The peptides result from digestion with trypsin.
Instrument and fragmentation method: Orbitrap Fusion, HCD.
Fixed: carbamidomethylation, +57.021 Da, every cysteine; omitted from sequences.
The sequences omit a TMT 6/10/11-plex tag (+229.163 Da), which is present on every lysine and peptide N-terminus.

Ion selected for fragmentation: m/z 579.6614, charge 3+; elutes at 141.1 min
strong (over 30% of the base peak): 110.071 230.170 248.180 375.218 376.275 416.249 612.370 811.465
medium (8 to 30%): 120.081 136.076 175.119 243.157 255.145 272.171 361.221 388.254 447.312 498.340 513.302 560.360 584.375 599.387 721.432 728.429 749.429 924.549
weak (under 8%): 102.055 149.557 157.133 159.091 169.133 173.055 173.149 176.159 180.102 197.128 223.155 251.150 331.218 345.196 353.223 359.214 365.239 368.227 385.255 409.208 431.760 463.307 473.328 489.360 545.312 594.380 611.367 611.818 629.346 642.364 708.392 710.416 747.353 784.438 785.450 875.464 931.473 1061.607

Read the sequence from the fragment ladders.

Precursor record: m/z 579.6614 | charge 3+ | neutral mass 1735.962 Da.

y series | from C-terminus | start H2O + H+ (19.018):
y1 175.119: +156.101 = R
y2 272.171: +97.052 = P
y3 385.255: +113.084 = L/I
y4 498.340: +113.085 = L/I
y5 599.387: +101.047 = T
y6 728.429: +129.042 = E
y7 875.464: +147.035 = M(+15.99)
Last y ion to MH+: 861.51 = a stretch of undetermined residues

Start at 1.007 (a proton) and follow the b series from the N-terminus:
b1 416.249: +415.242 = W with the terminal +229.16
b2 513.302: +97.053 = P
b3 612.370: +99.068 = V
b4 749.429: +137.059 = H

Across the two ladders, b 749.429 to the complement of y 875.464: 113.08 = L/I

Calculated mass 1735.965 Da; matched peptide WPVHLM[Oxidation]ETLLPR. Note that the steps do not separate L from I.

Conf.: 99%
Annotation:
102.06: E immonium
110.07: H immonium
159.09: W immonium
169.13: internal-PV-CO
175.12: y1
197.13: internal-PV
223.16: internal-HL-CO
230.17: cleaved tag
251.15: internal-HL
255.15: y2-NH3
272.17: y2
368.23: y3-NH3
375.22: b4^2
385.26: y3
388.25: a1
416.25: b1
431.76: b5^2
498.34: y4
513.30: b2
584.38: a3
599.39: y5
612.37: b3
710.42: y6-H2O
721.43: a4
728.43: y6
749.43: b4
811.47: y7-CH4SO
875.46: y7
924.55: y8-CH4SO
1061.61: y9-CH4SO